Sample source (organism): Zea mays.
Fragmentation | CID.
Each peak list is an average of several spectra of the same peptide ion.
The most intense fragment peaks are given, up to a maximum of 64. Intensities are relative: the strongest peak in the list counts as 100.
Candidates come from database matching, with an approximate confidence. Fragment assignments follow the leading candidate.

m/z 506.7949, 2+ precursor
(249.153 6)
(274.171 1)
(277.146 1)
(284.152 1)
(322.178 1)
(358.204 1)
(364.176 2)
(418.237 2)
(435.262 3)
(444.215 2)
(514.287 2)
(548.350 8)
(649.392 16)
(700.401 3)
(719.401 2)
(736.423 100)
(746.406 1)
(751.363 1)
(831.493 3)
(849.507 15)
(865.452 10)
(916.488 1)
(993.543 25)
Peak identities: 322.178 y2; 435.262 y3; 548.350 y4; 649.392 y5; 736.423 y6; 849.507 y7; 277.146 b2; 364.176 b3; 418.237 y3-NH3; 719.401 y6-NH3; 831.493 y7-H2O; 249.153 a2
Ranking:
1. YISTILFR 99%
Mods: none | Chemical formula: C49H77N11O12 | Monoisotopic mass: 1011.5753 Da | Stretches of unproven order: F7-R8